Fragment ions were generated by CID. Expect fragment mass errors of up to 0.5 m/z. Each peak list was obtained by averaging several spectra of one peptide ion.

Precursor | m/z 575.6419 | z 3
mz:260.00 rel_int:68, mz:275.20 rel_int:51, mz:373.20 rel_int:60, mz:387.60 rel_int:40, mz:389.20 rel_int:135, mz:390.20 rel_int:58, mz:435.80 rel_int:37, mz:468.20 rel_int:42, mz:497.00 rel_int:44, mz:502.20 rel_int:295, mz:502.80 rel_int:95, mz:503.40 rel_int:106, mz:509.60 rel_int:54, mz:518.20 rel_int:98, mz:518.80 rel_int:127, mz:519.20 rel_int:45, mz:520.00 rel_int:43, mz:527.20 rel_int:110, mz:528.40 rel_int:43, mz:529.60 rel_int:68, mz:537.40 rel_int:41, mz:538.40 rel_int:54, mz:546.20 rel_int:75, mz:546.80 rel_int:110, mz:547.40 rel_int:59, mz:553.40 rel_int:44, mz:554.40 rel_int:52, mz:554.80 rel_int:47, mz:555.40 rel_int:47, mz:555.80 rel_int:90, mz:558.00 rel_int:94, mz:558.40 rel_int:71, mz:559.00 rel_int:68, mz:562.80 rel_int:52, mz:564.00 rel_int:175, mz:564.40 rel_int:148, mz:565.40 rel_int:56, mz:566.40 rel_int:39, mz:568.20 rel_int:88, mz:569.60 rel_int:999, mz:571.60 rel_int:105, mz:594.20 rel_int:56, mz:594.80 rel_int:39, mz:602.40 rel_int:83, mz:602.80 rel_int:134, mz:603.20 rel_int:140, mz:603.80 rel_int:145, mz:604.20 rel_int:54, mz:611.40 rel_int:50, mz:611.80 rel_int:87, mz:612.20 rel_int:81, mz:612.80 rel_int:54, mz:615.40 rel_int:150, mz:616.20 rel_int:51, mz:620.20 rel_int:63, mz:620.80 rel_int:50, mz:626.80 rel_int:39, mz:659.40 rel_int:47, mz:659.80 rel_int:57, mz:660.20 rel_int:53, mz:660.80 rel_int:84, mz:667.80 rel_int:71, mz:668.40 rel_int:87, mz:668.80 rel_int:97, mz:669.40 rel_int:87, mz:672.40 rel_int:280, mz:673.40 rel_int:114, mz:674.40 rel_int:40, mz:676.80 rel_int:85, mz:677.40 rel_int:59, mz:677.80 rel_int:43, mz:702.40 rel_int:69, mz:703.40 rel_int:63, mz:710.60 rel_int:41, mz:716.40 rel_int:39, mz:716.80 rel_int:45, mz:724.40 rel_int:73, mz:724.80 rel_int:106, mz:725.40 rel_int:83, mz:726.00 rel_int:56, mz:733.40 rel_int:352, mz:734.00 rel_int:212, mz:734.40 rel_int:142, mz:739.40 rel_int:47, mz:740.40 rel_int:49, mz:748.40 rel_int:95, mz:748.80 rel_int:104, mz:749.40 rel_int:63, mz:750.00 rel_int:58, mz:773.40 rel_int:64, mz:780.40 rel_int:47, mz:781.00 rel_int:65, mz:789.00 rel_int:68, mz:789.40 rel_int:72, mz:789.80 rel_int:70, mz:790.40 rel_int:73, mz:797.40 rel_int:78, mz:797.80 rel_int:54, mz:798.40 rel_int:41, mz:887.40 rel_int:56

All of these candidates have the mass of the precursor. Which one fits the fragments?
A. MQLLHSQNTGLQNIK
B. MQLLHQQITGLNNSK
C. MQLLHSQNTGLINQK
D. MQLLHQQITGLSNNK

Result: C, MQLLHSQNTGLINQK. Tally of matched b and y ions: 17 for A, 9 for B, 21 for C and 9 for D.

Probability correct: 99%
Interpreted peaks:
ion	m/z
y2	275.20
y3	389.20
y4	502.20
y5	615.40
y6	672.40
y7	773.40
y8	887.40
y12^2	676.80
y13^2	733.40
b2	260.00
b3	373.20
b9^2	527.20
b10^2	555.80
b12^2	668.80
b10-H2O^2	546.80
parent-H2O^3	569.60
y6 13C	673.40